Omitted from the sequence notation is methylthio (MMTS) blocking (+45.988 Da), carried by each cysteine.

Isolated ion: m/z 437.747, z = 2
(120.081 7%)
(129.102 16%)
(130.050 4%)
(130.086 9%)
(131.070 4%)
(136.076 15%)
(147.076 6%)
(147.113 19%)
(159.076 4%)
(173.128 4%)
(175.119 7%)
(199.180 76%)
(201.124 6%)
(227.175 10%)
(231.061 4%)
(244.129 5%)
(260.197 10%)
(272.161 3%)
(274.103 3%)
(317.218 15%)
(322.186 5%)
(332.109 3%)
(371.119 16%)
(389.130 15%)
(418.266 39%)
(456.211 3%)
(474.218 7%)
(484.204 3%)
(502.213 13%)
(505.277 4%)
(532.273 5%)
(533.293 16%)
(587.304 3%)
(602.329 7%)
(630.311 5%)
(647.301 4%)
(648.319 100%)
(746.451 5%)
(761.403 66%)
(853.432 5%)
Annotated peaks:
129.102	y1-H2O
130.086	y1-NH3
147.113	y1
159.076	int. TG
199.180	a2
201.124	y4-NH3++
227.175	b2
231.061	int. DD
260.197	y2
272.161	int. TGL
274.103	int. DTG
317.218	y3
332.109	int. DDT
389.130	int. DDTG
418.266	y4
533.293	y5
630.311	y6-H2O
648.319	y6
761.403	y7
Leading candidate: LLDDTGLK
Match confidence: very high
Mods: none | Formula: C38H67N9O14 | Monoisotopic mass: 873.4807 Da | Explained intensity: 76% | Protein: Uncharacterized protein (AXG93_2265s1120, A0A176WDM4) | Location: 723-730 | Taxon: Marchantia polymorpha | Observed mass: 873.479 Da | Order not fixed by the main ion series: none

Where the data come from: Sample: Marchantia polymorpha. Protease: trypsin. How were the spectra acquired? On Orbitrap Exploris 480, using HCD.